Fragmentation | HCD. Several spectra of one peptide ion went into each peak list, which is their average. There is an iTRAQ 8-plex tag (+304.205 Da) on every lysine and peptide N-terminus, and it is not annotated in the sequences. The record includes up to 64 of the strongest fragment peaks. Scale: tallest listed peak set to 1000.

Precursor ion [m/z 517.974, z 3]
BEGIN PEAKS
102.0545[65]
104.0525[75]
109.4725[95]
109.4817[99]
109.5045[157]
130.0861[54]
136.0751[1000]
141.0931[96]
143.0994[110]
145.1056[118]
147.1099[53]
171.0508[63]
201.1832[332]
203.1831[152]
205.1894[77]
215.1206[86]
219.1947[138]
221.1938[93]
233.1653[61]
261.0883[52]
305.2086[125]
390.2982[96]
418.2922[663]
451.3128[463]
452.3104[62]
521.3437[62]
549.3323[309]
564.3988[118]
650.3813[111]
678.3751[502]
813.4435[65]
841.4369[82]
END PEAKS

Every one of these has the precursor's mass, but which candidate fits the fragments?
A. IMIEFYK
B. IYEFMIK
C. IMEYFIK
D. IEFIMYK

Choose C, IMEYFIK. For the b and y ions, the match counts are 3 for A, 3 for B, 6 for C and 2 for D.

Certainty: confident
Labelled peaks:
451.3128: y1+
564.3988: y2+
418.2922: b1+
549.3323: b2+
678.3751: b3+
841.4369: b4+
390.2982: a1+
521.3437: a2+
650.3813: a3+
813.4435: a4+
261.0883: internal ME
102.0545: immonium E
104.0525: immonium M
136.0751: immonium Y
305.2086: intact tag
452.3104: y1+ isotope